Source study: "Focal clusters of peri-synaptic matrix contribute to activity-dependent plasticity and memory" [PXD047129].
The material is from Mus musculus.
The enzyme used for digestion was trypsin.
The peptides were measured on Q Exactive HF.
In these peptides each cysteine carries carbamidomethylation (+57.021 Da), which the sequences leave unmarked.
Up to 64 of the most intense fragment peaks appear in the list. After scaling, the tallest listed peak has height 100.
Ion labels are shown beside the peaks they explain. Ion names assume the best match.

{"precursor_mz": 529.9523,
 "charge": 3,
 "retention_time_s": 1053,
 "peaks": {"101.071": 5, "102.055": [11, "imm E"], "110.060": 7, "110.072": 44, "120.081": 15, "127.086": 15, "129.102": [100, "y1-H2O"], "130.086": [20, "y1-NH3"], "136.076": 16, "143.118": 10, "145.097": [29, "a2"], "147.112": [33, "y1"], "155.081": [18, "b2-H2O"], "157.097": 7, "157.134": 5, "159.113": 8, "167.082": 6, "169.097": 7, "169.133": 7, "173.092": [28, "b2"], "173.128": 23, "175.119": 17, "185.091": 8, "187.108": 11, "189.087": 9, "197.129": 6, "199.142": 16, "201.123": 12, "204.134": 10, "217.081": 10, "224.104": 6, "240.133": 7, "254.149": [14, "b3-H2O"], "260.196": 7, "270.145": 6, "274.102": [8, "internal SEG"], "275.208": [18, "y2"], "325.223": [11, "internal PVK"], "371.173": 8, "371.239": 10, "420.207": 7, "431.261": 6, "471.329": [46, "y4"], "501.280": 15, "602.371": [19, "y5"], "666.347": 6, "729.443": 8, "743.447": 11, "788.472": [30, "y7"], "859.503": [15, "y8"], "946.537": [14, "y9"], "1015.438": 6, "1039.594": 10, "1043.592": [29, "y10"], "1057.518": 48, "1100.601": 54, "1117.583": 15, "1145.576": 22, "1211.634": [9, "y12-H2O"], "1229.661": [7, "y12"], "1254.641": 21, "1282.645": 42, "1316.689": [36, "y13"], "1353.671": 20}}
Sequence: ATVSEGPSASVMPVKK
Est. probability: 0.99
Elemental formula: C68H118N18O23S
Calculated mass: 1586.8338 Da
Explained intensity: 45%
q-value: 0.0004
Taxon: Mus musculus
Precursor neutral mass: 1586.835 Da
Order not shown by the fragments: A1-T2, E5-G6, S10-V11, P13-V14